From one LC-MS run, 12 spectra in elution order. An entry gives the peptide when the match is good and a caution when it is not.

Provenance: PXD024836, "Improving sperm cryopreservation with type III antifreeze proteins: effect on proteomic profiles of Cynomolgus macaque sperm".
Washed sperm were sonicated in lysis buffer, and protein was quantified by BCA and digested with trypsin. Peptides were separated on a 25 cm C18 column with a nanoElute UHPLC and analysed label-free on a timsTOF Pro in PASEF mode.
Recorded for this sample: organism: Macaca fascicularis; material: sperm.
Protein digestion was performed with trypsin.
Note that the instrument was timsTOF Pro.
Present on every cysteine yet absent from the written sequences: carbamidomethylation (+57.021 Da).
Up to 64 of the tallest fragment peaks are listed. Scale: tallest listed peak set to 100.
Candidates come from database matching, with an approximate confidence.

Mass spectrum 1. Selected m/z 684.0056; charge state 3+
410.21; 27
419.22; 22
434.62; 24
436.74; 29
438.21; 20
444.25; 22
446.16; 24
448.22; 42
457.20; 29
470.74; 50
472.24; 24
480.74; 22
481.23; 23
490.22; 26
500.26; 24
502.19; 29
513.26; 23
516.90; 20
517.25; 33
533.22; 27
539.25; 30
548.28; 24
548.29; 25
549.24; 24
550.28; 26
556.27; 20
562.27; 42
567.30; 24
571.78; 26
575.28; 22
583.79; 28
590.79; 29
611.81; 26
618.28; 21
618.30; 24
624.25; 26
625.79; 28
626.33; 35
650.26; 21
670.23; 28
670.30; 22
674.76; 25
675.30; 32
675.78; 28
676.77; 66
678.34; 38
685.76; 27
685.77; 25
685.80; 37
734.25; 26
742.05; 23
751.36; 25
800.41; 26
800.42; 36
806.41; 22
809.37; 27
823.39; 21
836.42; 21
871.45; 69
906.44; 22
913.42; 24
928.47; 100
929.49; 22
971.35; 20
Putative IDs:
1. GKDHIEVGSQAGADSTRPPK (confidence 60%)
What each peak is: 928.47 y9 | 871.45 y8 | 678.34 parent-NH3³⁺ | 800.42 y7 | 517.25 b10-H2O²⁺ | 410.21 b8-NH3²⁺ | 500.26 y10²⁺ | 906.44 b9-NH3 | 836.42 b8 | 438.21 b4

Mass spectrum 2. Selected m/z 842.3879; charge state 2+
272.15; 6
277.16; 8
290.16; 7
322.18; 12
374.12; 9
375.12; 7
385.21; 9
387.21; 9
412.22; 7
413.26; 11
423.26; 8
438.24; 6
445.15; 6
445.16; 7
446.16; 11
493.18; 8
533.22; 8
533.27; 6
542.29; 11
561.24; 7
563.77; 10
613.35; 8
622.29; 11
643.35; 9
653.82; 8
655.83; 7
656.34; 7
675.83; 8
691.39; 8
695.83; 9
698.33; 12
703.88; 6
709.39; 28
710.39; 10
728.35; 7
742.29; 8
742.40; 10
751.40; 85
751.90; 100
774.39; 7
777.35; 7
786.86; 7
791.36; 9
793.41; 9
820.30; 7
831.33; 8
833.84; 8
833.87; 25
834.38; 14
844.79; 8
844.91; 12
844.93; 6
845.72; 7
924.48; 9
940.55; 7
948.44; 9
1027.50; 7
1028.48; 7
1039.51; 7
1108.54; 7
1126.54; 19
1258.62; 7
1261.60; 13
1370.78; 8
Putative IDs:
1. (pyro)-EMMALSDNTPAGVTHK (confidence 40%)
What each peak is: 709.39 y7 | 833.87 parent-NH3²⁺ | 1126.54 y11 | 563.77 y11²⁺ | 385.21 y3 | 924.48 y9 | 374.12 b3 | 793.41 y8-NH3 | 691.39 y7-H2O | 742.29 b7-H2O | 445.16 b4 | 786.86 y15²⁺ | 655.83 y13²⁺ | 1108.54 y11-H2O | 1039.51 y10

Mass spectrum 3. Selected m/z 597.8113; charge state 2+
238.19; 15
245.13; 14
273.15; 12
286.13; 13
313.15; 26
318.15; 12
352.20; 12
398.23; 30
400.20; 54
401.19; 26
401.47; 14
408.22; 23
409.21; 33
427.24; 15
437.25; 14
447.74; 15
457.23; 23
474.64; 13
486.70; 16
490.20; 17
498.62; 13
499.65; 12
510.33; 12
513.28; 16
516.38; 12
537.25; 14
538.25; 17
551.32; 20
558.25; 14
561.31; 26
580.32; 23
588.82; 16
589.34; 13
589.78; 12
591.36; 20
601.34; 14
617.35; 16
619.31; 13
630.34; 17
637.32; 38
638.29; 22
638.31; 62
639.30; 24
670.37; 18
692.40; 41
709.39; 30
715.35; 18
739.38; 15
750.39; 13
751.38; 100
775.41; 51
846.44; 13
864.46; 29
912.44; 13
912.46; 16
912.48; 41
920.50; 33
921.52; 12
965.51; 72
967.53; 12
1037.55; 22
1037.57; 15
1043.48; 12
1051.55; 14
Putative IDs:
1. SAATLITHPFH (confidence 99%)
What each peak is: 751.38 y6 | 965.51 y8 | 638.31 y5 | 400.20 y3 | 864.46 y7 | 313.15 b4-H2O | 588.82 parent-H2O²⁺ | 537.25 y4 | 846.44 y7-H2O | 352.20 int(ITH)

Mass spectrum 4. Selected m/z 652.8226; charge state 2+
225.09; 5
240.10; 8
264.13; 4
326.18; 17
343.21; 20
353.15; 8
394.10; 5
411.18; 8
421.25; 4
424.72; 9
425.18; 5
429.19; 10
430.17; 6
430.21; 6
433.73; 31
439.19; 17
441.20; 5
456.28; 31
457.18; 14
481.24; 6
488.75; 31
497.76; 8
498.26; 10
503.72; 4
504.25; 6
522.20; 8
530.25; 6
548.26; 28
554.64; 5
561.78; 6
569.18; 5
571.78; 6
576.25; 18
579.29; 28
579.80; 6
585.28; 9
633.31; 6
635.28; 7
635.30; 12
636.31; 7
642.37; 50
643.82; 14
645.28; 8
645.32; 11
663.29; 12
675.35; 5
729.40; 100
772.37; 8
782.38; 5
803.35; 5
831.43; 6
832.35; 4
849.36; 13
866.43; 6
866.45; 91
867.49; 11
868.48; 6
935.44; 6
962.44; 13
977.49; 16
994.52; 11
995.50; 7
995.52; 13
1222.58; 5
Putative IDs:
1. FYQHSWLPAR (confidence 99%)
What each peak is: 729.40 y6 | 866.45 y7 | 642.37 y5 | 488.75 y8-H2O²⁺ | 433.73 y7²⁺ | 456.28 y4 | 579.29 y9²⁺ | 548.26 a4 | 343.21 y3 | 576.25 b4 | 326.18 y3-NH3 | 439.19 b3 | 977.49 y8-NH3 | 643.82 parent-H2O²⁺ | 962.44 b7 | 849.36 b6 | 663.29 b5 | 994.52 y8 | 498.26 y8²⁺ iso1 | 424.72 y7-H2O²⁺ | 645.28 b5-H2O | 497.76 y8²⁺ | 530.25 b8²⁺ | 425.18 b6²⁺

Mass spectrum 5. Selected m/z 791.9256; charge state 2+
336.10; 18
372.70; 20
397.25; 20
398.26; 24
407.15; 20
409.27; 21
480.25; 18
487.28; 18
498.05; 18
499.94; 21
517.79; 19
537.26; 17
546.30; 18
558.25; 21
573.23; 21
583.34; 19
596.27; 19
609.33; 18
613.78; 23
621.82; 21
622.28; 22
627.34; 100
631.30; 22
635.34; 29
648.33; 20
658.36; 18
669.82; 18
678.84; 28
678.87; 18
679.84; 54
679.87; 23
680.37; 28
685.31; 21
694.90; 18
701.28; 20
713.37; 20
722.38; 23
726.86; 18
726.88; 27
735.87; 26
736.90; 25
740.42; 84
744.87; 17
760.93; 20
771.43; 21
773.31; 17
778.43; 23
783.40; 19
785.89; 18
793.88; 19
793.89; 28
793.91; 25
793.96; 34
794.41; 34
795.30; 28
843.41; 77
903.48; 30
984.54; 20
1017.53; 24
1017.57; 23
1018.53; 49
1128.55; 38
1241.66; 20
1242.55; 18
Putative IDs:
1. LILN(-nh3)ENYLTELHK (confidence 35%)
What each peak is: 627.34 y5 | 740.42 y6 | 843.41 b7 | 1128.55 y9-H2O | 903.48 y7 | 680.37 b6 | 678.84 y11²⁺ | 1017.53 y8 | 613.78 y10-NH3²⁺ | 397.25 y3 | 783.40 parent-NH3²⁺ | 609.33 y5-H2O | 726.86 y12-NH3²⁺

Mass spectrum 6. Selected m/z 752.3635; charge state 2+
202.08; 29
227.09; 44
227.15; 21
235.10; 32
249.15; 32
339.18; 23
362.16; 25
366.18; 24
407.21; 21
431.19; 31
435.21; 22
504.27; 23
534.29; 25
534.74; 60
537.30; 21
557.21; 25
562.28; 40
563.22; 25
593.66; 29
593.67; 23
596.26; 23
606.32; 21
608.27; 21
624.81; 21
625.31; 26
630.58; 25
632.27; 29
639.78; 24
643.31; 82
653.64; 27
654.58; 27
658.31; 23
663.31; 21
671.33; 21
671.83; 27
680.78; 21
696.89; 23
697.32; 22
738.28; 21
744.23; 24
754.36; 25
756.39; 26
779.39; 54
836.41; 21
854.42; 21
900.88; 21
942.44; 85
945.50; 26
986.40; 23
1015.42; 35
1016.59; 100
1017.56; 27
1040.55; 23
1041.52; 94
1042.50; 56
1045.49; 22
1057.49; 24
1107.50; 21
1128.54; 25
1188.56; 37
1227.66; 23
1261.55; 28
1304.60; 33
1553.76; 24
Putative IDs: no confident match

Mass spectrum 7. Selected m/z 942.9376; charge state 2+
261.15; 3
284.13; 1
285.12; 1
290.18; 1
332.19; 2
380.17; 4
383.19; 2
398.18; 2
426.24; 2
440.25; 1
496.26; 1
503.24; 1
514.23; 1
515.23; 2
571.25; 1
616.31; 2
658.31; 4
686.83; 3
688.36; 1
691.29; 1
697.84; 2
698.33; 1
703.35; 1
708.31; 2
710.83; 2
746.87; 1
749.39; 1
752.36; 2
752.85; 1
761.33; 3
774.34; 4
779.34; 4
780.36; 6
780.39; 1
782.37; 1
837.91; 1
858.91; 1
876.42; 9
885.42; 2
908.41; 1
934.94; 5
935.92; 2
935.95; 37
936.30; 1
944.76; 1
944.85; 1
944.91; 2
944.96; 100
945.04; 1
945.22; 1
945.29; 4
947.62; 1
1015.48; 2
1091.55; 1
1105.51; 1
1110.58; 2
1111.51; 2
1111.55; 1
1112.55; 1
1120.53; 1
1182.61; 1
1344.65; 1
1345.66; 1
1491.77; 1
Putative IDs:
1. PADVMPYPPHPPCPPGR (confidence 45%)
What each peak is: 774.34 b7 | 426.24 y4 | 383.19 b4 | 885.42 y16-H2O²⁺ | 1105.51 b10 | 780.39 y7 | 284.13 b3 | 858.91 y15²⁺ | 514.23 b5 | 1112.55 y10 iso1 | 1111.55 y10

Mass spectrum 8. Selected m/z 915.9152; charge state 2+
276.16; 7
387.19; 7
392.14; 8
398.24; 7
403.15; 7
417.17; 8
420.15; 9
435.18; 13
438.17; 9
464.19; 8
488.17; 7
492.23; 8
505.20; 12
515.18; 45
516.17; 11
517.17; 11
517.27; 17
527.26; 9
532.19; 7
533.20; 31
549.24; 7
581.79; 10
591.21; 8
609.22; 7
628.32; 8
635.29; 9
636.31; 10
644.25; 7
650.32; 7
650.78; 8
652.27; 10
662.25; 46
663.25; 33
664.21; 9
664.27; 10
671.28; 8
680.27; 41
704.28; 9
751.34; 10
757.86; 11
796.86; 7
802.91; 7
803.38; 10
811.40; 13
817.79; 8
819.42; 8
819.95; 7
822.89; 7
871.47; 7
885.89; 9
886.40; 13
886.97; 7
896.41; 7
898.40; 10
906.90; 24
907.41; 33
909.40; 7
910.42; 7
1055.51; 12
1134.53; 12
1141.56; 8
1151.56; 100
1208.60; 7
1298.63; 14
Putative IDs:
1. ADMNTFPTFK(carb)FEDPK (confidence 25%)
2. ADMNTFPTFKFEDPK(carb) (confidence 10%)
Too few site-determining ions to place the modification firmly.
What each peak is (first sequence): 1151.56 y9 | 662.25 b6-H2O | 515.18 b5-H2O | 680.27 b6 | 663.25 b6-NH3 | 907.41 parent-NH3²⁺ | 533.20 b5 | 906.90 parent-H2O²⁺ | 517.27 int(PTFK(carb)) | 1298.63 y10 | 505.20 a5 | 1134.53 y9-NH3 | 516.17 b5-NH3 | 652.27 a6 | 392.14 int(FED) | 822.89 y13²⁺

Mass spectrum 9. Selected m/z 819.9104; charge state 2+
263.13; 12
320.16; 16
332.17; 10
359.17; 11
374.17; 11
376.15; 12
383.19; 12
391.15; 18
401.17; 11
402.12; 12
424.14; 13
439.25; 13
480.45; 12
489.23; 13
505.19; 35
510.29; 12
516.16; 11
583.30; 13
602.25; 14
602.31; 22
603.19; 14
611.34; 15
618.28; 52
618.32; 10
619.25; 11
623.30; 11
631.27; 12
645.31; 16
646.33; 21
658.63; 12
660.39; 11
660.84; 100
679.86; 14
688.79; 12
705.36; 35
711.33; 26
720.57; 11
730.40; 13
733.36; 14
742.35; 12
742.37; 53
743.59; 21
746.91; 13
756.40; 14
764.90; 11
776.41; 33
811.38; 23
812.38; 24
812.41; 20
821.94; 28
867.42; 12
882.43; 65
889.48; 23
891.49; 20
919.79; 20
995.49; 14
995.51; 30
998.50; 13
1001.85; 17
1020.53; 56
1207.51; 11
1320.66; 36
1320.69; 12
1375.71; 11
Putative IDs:
1. DFQNLMLASGELTAK with an M+1 precursor (confidence 85%)
What each peak is: 1020.53 y10 | 618.28 b5 | 705.36 y7 | 776.41 y8 | 889.48 y9 | 391.15 b3 | 1375.71 y13

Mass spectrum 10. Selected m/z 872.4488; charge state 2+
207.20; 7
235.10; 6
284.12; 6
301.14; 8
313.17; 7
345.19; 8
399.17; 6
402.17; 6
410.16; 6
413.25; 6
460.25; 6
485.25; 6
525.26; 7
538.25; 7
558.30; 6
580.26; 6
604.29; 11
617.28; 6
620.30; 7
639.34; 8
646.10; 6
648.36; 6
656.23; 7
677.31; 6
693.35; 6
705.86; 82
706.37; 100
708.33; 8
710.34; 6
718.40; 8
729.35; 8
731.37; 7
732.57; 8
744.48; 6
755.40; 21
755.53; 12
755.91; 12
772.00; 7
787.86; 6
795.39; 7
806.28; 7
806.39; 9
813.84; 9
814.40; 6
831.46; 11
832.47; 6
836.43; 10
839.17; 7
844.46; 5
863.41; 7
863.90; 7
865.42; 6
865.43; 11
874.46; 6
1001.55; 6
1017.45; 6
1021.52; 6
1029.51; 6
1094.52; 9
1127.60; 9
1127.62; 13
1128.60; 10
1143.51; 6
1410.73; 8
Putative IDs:
1. AYVPADPAQLAAQMLGK (confidence 75%)
What each peak is: 706.37 y14²⁺ iso1 | 705.86 y14²⁺ | 755.40 y15²⁺ | 1127.62 y11 | 831.46 y8 | 718.40 y7 | 1410.73 y14 | 617.28 b6 | 235.10 b2 | 284.12 int(PAD)

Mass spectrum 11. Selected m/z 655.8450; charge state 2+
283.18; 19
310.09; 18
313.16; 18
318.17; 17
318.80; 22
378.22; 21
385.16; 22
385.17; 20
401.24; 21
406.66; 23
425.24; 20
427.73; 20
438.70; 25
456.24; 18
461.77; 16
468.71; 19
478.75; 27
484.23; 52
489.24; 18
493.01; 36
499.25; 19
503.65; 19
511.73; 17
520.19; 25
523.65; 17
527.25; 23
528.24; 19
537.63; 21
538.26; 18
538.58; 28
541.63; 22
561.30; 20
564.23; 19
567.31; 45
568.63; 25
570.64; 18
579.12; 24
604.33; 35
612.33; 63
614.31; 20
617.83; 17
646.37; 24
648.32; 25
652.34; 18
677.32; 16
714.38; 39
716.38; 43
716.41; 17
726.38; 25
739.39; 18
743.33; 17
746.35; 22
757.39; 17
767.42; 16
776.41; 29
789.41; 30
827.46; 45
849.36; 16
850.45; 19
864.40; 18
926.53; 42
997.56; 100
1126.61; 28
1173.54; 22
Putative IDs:
1. SPEAVLFTYVGK (confidence 99%)
What each peak is: 997.56 y9 | 612.33 y11²⁺ | 484.23 b5 | 567.31 y5 | 827.46 y7 | 926.53 y8 | 714.38 y6 | 1126.61 y10 | 726.38 b7-H2O | 385.17 b4

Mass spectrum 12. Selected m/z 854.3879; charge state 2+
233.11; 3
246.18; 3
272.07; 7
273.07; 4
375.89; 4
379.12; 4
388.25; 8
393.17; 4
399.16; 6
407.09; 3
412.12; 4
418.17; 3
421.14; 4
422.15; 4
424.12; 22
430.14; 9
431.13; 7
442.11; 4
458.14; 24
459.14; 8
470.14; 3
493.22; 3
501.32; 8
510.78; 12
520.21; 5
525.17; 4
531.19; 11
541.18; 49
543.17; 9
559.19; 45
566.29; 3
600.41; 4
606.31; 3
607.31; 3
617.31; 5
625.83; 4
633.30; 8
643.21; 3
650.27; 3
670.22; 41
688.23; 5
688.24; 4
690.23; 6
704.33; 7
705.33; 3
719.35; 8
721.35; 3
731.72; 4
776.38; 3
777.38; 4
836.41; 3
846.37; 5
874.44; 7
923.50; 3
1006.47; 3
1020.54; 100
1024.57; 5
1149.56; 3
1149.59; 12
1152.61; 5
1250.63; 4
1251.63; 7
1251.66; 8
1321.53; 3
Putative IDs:
1. CQ(-nh3)WTEPYCVIAAVK (confidence 75%)
What each peak is: 1020.54 y9 | 541.18 b4-H2O | 559.19 b4 | 670.22 b5-H2O | 458.14 b3 | 1149.59 y10 | 510.78 y9²⁺ | 430.14 a3 | 633.30 int(PYCVI) | 388.25 y4 | 501.32 y5 | 272.07 b2 | 704.33 int(PYCVIA) | 1251.63 y11 iso1 | 399.16 int(Q(-nh3)WT) | 617.31 y11-NH3²⁺ | 625.83 y11²⁺ | 600.41 y6 | 688.24 b5 | 1250.63 y11 | 246.18 y2 | 923.50 y8 | 566.29 y10-H2O²⁺